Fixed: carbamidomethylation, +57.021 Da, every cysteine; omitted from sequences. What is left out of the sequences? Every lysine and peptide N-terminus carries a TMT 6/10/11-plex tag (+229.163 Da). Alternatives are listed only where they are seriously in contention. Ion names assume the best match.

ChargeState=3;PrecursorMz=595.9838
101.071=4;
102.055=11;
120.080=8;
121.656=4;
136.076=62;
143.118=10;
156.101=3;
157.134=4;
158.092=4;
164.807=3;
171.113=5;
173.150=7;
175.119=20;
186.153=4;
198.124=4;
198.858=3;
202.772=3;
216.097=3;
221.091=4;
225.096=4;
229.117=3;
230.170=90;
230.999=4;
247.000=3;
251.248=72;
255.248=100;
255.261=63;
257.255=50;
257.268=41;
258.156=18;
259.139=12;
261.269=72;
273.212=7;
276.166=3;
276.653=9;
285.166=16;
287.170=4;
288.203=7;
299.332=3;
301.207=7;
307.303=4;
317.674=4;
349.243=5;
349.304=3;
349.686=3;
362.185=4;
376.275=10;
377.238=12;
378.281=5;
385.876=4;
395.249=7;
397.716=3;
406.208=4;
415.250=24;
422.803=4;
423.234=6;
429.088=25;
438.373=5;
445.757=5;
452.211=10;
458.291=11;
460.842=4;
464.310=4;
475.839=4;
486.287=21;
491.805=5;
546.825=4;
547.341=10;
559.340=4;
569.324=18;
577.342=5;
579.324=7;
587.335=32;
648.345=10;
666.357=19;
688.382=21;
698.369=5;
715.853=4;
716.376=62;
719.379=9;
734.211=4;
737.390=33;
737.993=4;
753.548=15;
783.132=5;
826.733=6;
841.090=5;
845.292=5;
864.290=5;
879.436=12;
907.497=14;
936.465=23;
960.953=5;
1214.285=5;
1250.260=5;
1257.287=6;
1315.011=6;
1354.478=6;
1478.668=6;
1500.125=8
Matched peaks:
175.119: y1 +R
276.166: y2 +T
423.234: y3 +F
579.324: y5 +GV
666.357: y6 +S
737.390: y7 +A
907.497: y9 +GL
301.207: b1 +A
415.250: b2 +N
486.287: b3 +A
587.335: b4 +T
716.376: b5 +E
879.436: b6 +Y
936.465: b7 +G
158.092: y1-NH3
258.156: y2-H2O
259.139: y2-NH3
406.208: y3-NH3
648.345: y6-H2O
719.379: y7-H2O
569.324: b4-H2O
698.369: b5-H2O
273.212: a1
458.291: a3
559.340: a4
688.382: a5
216.097: int ASG
102.055: imm E
120.080: imm F
136.076: imm Y
230.170: cleaved tag
Match: ANATEYGLASGVFTR
Assignment confidence: 0.99
Modifications: only the fixed ones; Calculated mass: 1784.9260 Da; Precursor mass error: +2.0 ppm; Share of listed intensity explained: 43%; Bond coverage: 13 of 14; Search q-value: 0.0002; Protein: Cytosolic 10-formyltetrahydrofolate dehydrogenase-like (A0A3Q2CQS0); Location: 94-108; Species: Cyprinodon variegatus; Measured neutral mass: 1784.930 Da

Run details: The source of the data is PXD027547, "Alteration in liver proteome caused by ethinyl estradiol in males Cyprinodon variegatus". Taxonomy: Cyprinodon variegatus. Sample conditions: run type: fraction series; material: liver; sex: male; TMT mix: 5 ethinyl estradiol 100 ng/L pools and 5 solvent control (DMSO) pools; time: 7 days exposure. Proteins were digested with trypsin. Instrument of acquisition: LTQ Orbitrap Elite.